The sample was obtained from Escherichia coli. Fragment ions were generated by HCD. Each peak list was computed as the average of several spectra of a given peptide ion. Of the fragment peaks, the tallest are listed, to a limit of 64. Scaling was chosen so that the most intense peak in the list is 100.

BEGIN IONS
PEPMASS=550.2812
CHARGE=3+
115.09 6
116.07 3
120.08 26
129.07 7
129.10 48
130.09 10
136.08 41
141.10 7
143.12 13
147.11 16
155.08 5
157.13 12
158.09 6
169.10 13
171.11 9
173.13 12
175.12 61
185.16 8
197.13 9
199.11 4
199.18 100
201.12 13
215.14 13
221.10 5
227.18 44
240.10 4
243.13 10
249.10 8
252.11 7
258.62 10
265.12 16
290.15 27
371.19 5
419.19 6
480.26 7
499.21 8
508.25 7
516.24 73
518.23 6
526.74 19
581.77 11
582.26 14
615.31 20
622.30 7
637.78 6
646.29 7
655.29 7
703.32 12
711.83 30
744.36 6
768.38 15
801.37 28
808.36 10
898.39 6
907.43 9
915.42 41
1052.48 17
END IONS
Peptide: ILLEQHNGEVPEDR (0.99)
Mods: none; Chemical formula: C70H113N21O25; Calculated monoisotopic mass: 1647.8216 Da; Explained intensity: 66%; From protein: Endonuclease III (nth, P0AB83); Protein's organism: Escherichia coli
Peak assignments:
- a2, 199.18
- y4, 516.24
- y1, 175.12
- b2, 227.18
- y8, 915.42
- y12²⁺, 711.83
- y7, 801.37
- y2, 290.15
- y5, 615.31
- y9²⁺, 526.74
- y9, 1052.48
- y13²⁺, 768.38
- y10-NH3²⁺, 582.26
- internal LE-CO, 215.14
- y12-NH3²⁺, 703.32
- y10-H2O²⁺, 581.77
- y4²⁺, 258.62
- internal LE, 243.13
- internal VP, 197.13
- y4-NH3, 499.21
- y11-H2O²⁺, 646.29
- y11²⁺, 655.29
- internal HN, 252.11
- internal LEQH, 508.25
- y1-NH3, 158.09
- y8-NH3, 898.39
- y9-NH3²⁺, 518.23
- y3, 419.19
- y6, 744.36
- internal LEQ, 371.19